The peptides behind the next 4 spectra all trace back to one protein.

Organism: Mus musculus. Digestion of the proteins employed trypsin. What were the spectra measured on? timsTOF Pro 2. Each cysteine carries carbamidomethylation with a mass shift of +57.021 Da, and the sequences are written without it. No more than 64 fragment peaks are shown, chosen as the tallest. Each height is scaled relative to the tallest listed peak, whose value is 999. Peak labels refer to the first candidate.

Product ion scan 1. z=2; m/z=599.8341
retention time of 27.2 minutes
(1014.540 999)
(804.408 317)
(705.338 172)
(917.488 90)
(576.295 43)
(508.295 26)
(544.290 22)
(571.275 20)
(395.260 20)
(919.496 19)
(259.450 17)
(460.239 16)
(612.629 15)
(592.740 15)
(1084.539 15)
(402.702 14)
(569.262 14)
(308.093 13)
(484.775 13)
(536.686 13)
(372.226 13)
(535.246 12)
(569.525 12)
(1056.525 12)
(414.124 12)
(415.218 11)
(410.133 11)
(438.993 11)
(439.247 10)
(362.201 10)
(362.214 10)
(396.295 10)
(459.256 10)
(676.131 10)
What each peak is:
362.201,y3+
576.295,y5+
705.338,y6+
804.408,y7+
402.702,y7++
917.488,y8+
1014.540,y9+
395.260,b4+
Call: LAPLVEDVQSK
How sure: 0.99

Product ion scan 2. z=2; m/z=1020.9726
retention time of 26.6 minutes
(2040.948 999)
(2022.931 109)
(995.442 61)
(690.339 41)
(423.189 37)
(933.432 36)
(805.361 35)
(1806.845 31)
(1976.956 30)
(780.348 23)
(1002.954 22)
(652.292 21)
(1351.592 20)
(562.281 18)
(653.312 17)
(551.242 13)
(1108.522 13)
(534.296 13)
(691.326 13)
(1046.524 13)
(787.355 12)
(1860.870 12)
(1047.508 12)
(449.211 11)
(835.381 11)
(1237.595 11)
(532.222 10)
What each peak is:
423.189,y3+
551.242,y4+
652.292,y5+
780.348,y6+
995.442,y8+
1108.522,y9+
1351.592,y11+
1806.845,y15+
562.281,b5+
690.339,b6+
805.361,b7+
933.432,b8+
1046.524,b9+
1860.870,y16-NH3+
787.355,b7-H2O+
2040.948,precursor+
Call: YAVDLQDQINTQTQEM[Oxidation]K
How sure: 0.99

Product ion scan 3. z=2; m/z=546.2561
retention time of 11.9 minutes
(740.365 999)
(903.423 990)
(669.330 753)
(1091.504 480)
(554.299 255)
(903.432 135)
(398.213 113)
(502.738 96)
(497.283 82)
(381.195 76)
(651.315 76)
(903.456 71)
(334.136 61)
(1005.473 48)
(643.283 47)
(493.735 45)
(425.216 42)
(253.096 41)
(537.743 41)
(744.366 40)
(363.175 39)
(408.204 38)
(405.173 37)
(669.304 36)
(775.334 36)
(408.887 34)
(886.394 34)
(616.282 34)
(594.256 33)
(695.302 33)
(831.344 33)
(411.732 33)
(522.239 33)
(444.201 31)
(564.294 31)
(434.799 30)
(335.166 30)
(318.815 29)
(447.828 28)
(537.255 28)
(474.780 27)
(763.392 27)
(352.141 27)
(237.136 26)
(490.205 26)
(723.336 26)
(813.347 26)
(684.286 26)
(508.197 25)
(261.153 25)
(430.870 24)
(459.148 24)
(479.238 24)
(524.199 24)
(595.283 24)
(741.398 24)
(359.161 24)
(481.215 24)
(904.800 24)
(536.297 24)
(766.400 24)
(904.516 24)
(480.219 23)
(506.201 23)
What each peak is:
261.153,y2+
398.213,y3+
497.283,y4+
554.299,y5+
669.330,y6+
335.166,y6++
740.365,y7+
903.432,y8+
502.738,y9++
381.195,y3-NH3+
651.315,y6-H2O+
723.336,y7-NH3+
886.394,y8-NH3+
493.735,y9-H2O++
334.136,b3-H2O+
405.173,b4-H2O+
813.347,b8-H2O+
537.255,precursor-H2O++
537.743,precursor-NH3++
1091.504,precursor+
Call: STYADGVHNK
How sure: 0.99

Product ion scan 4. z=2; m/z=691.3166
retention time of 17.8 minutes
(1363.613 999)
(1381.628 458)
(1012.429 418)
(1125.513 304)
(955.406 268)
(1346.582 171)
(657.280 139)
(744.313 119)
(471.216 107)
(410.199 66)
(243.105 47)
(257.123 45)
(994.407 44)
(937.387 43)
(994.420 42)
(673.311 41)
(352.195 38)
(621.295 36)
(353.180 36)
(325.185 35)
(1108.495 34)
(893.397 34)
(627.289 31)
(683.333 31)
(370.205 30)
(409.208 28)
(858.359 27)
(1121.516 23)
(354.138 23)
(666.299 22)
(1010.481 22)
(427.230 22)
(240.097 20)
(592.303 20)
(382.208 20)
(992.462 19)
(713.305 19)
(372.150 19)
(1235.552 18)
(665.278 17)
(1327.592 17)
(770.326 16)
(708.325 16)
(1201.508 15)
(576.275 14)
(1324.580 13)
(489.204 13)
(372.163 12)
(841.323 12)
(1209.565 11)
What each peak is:
243.105,y2+
372.150,y3+
471.216,y4+
657.280,y6+
744.313,y7+
858.359,y8+
955.406,y9+
1012.429,y10+
1125.513,y11+
627.289,y12++
257.123,b2+
370.205,b3+
427.230,b4+
1010.481,b10+
354.138,y3-H2O+
841.323,y8-NH3+
937.387,y9-H2O+
994.420,y10-H2O+
1108.495,y11-NH3+
1235.552,y12-H2O+
240.097,b2-NH3+
352.195,b3-H2O+
353.180,b3-NH3+
410.199,b4-NH3+
621.295,b6-NH3+
708.325,b7-NH3+
893.397,b9-H2O+
992.462,b10-H2O+
1121.516,b11-H2O+
1381.628,precursor+
382.208,int. LGPN
Call: QQLGPNSGEVESH
How sure: 0.99

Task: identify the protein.
Apolipoprotein A-IV (Apoa4, P06728).

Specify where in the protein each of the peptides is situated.
STYADGVHNK (70-79), YAVDLQDQINTQTQEMK (138-154), LAPLVEDVQSK (267-277), QQLGPNSGEVESH (327-339).

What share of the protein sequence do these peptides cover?
The covered part amounts to 51 of 395 residues (13%).